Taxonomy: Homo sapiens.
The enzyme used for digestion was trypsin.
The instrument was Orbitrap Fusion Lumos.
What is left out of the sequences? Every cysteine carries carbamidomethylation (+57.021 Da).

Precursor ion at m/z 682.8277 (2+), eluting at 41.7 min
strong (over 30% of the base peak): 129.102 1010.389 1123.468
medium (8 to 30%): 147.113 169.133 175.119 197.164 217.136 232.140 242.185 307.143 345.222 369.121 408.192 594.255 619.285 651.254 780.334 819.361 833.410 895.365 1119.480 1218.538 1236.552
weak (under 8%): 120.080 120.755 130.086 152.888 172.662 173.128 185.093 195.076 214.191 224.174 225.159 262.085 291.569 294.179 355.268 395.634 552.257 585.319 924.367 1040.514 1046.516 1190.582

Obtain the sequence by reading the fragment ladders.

With m/z 682.8277 and charge 2+, the precursor has a neutral mass of 1363.641 Da.

y ladder, read from the C-terminal end, beginning with water plus a proton (19.018):
y1 147.113: +128.095 = K
y2 307.143: +160.030 = C(+57.02)
y3 408.192: +101.049 = T
y? 594.255: +186.063 = possibly W, or A + D, or E + G
y? 780.334: +186.079 = W
y? 895.365: +115.031 = D
y? 1010.389: +115.024 = D
y? 1123.468: +113.079 = L/I
y? 1236.552: +113.084 = L/I
From the last y ion up to MH+: 128.10 = K

b ladder as read from the N-terminus, with a proton (1.007) as the base:
b2 242.185: +241.178 = possibly K + L/I
b3 355.268: +113.083 = L/I
b5 585.319: +230.051 = a mass that would fit D + D
b? 1218.538: +633.219 = residues not identified by this step
Gap from the last b ion to MH+ - H2O: 128.10 = K

From these steps alone: KLLDDW[186.063]TCK. Leu and Ile weigh the same, so both are written L.

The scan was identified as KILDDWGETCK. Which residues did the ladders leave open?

Gap 186.063 -> GE (186.064)
Calculated mass 1363.644 Da; observed 1363.641 Da.

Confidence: near certain
Fragment assignments: 147.113 = y1 | 307.143 = y2 | 408.192 = y3 | 594.255 = y5 | 780.334 = y6 | 895.365 = y7 | 1010.389 = y8 | 1123.468 = y9 | 1236.552 = y10 | 242.185 = b2 | 355.268 = b3 | 585.319 = b5 | 1218.538 = b10 | 129.102 = y1-H2O | 130.086 = y1-NH3 | 224.174 = b2-H2O | 225.159 = b2-NH3 | 1040.514 = b9-H2O | 214.191 = a2 | 262.085 = internal TC